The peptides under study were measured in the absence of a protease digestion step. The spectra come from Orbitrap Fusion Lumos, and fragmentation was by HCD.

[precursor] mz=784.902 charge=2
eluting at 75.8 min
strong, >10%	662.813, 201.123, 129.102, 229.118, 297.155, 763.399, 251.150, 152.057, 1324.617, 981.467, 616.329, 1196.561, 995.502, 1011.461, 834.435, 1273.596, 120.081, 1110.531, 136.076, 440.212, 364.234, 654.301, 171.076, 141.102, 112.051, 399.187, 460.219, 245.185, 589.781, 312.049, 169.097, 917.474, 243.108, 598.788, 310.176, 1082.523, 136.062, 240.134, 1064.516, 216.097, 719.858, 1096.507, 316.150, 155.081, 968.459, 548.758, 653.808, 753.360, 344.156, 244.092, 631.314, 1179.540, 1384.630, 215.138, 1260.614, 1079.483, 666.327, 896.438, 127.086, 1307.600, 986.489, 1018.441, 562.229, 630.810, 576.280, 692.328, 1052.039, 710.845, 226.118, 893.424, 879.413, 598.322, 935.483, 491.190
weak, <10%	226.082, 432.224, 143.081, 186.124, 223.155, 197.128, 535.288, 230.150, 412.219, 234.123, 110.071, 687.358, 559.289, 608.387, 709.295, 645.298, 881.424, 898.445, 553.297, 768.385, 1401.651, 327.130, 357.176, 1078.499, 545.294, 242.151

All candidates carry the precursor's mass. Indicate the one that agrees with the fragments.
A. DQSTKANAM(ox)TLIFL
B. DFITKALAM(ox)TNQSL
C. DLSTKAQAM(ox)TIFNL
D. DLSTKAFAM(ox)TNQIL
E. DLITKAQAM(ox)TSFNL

D fits best. Compare the matched b and y ions: 2 for A, 1 for B, 4 for C, 13 for D and 2 for E.

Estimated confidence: almost certain, 99%
Fragment annotation: b12²⁺ (662.813), a2 (201.123), b2 (229.118), b7 (763.399), b12 (1324.617), b9 (981.467), b6 (616.329), b11 (1196.561), b8 (834.435), imm. F (120.081), b12-NH3²⁺ (654.301), b4-H2O (399.187), y2 (245.185), b11-H2O²⁺ (589.781), b9-CH4SO (917.474), b11²⁺ (598.788), b10 (1082.523), b10-H2O (1064.516), b3 (316.150), b12-H2O²⁺ (653.808), internal TNQ (344.156), b11-NH3 (1179.540), b12-CH4SO (1260.614), b12-NH3 (1307.600), b13-NH3²⁺ (710.845), b6-H2O (598.322), internal M(ox)TNQ (491.190), b5 (545.294)